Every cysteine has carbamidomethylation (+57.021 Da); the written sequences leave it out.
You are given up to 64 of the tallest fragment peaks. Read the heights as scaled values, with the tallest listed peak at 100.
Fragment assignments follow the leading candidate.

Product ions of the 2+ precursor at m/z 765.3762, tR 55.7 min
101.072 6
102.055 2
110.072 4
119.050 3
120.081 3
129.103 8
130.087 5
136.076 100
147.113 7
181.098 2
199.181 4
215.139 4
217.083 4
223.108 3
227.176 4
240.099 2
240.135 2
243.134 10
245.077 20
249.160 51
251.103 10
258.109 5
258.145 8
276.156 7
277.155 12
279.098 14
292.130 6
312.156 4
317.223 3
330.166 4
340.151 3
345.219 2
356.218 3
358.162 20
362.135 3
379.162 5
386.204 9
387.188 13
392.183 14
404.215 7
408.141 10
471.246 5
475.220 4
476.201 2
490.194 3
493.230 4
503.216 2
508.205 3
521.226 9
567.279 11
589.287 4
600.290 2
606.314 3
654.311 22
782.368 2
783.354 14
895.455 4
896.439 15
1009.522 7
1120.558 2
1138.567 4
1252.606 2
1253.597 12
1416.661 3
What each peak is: 136.076 (imm Y) | 249.160 (a2) | 654.311 (y5) | 358.162 (internal-DEL) | 245.077 (internal-DE) | 896.439 (y7) | 279.098 (internal-YD) | 392.183 (b3) | 783.354 (y6) | 387.188 (y3-NH3) | 277.155 (b2) | 1253.597 (y10) | 567.279 (y4) | 408.141 (internal-YDE) | 243.134 (internal-EL) | 251.103 (internal-SY) | 521.226 (b4) | 386.204 (y3-H2O) | 129.103 (y1-H2O) | 258.145 (y2-H2O) | 404.215 (y3) | 147.113 (y1) | 276.156 (y2) | 1009.522 (y8) | 292.130 (internal-YQ) | 101.072 (imm Q) | 258.109 (internal-QE) | 379.162 (internal-SYQ) | 130.087 (y1-NH3) | 471.246 (internal-DELL) | 493.230 (a4) | 227.176 (internal-LL) | 217.083 (internal-Q[Deamidated]S) | 330.166 (internal-LQ[Deamidated]S) | 199.181 (internal-LL-CO) | 1138.567 (y9) | 312.156 (internal-LQ[Deamidated]S-H2O) | 215.139 (internal-EL-CO) | 223.108 (internal-SY-CO) | 508.205 (internal-Q[Deamidated]SYQ) | 1416.661 (y11) | 356.218 (internal-ELL) | 340.151 (internal-DEL-H2O) | 102.055 (imm E) | 240.099 (internal-QE-H2O) | 1120.558 (y9-H2O) | 503.216 (b4-H2O)
First choice: LYDELLQ[Deamidated]SYQEK, probability 0.99
Mods: deamidation on Q7
Calculated monoisotopic mass: 1528.7297 Da
Error: +5.3 ppm
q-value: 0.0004
Measured neutral mass: 1528.738 Da
Stretches of unproven order: none

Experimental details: organism=Equus caballus. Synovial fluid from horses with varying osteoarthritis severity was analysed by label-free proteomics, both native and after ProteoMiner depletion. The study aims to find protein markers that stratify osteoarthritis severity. Recorded for this sample: material: synovial fluid; extract: ProteoMiner depleted. Proteins were cut into peptides with trypsin. Measurements were performed with Q Exactive as the instrument.